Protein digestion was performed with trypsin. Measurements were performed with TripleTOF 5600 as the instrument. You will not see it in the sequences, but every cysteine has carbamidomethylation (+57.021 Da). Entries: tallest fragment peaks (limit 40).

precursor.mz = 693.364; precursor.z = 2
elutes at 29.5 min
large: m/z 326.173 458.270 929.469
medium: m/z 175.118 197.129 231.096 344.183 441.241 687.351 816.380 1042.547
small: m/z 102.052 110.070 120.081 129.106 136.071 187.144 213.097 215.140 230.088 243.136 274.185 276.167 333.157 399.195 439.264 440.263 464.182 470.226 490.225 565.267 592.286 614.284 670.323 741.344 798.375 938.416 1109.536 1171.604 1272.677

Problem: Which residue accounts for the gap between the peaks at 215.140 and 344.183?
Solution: That is a gap of 129.043, so it matches glutamate (E) (residue mass 129.043).

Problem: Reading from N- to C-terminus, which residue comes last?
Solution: Residue: arginine (R).

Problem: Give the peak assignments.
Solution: y4 at 458.270; y8 at 929.469; b3-H2O at 326.173; y7 at 816.380; b2-H2O at 197.129; y9 at 1042.547; b3 at 344.183; y1 at 175.118; y6 at 687.351; int(TE) at 231.096; y4-NH3 at 441.241; y10 at 1171.604; b2 at 215.140; int(EL) at 243.136; y4-H2O at 440.263; b4-H2O at 439.264; a2 at 187.144; y2 at 274.185; y6-NH3 at 670.323; y7-H2O at 798.375

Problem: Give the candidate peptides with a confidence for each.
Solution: LTELLENDPSVR
Est. probability: 0.99

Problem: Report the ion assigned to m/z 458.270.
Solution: The ion y4 accounts for m/z 458.270: the last 4 residues (PSVR), charge 1+.